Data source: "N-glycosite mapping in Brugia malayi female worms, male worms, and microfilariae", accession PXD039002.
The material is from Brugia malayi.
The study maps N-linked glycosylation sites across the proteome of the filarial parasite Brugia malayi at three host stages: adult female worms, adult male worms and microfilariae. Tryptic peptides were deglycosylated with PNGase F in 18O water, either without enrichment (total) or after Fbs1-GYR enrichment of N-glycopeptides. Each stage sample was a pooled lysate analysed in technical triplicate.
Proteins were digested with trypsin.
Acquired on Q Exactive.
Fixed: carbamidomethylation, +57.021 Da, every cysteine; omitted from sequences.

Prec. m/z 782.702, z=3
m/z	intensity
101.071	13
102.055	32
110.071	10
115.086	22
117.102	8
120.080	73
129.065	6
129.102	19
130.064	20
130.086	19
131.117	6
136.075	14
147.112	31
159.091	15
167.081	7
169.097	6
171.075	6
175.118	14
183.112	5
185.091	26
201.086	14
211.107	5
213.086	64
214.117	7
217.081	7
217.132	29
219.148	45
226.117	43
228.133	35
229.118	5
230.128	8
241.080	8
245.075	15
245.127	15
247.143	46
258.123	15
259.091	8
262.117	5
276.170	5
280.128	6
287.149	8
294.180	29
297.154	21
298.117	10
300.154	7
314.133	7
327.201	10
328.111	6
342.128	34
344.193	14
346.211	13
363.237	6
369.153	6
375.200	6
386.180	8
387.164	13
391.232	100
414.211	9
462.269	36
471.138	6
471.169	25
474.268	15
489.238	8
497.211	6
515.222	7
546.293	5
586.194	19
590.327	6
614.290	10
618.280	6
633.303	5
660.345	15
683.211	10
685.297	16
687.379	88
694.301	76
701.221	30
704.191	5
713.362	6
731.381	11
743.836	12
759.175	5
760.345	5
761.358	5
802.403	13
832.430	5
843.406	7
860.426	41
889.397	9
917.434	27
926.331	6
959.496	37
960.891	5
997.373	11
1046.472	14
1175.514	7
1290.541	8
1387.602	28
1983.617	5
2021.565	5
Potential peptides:
1. FVVQWAEVPDEEDDPQAPFK (near certain, 99%)
Modifications: none
Calculated mass: 2345.0852 Da
Cleavages seen: 18 of 19
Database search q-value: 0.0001
Organism: Brugia malayi
Precursor neutral mass: 2345.084 Da
Stretches of unproven order: F1-V2
Fragment matches:
101.07	Imm-Q
102.06	Imm-E
120.08	Imm-F
129.10	y1-H2O
130.09	y1-NH3
147.11	y1
159.09	Imm-W
169.10	int. AP
185.09	int. PD-CO
201.09	int. AE
211.11	int. EV-H2O
213.09	int. PD
217.08	int. DE-CO
217.13	int. PF-CO
219.15	a2
226.12	int. PQ
228.13	int. VQ
229.12	int. EV
230.13	int. WA-CO
241.08	int. EE-H2O
245.08	int. DE
245.13	int. PF
247.14	b2
258.12	int. WA
259.09	int. EE
276.17	y2-H2O
294.18	y2
297.15	int. PQA
300.15	int. AEV
327.20	int. VVQ
328.11	int. DDP
342.13	int. PDE
344.19	y6++
346.21	b3
369.15	int. WAE-H2O
386.18	int. QWA
387.16	int. WAE
391.23	y3
414.21	int. VQW
462.27	y4
471.17	int. PDEE
474.27	b4
515.22	y9-NH3++
586.19	int. PDEED
590.33	y5
660.35	b5
685.30	y12-H2O++
687.38	y6
694.30	y12++
701.22	int. PDEEDD
731.38	b6
743.84	y13++
802.40	y7
832.43	a7
843.41	b7-NH3
860.43	b7
917.43	y8
959.50	b8
1046.47	y9
1175.51	y10
1290.54	y11
1387.60	y12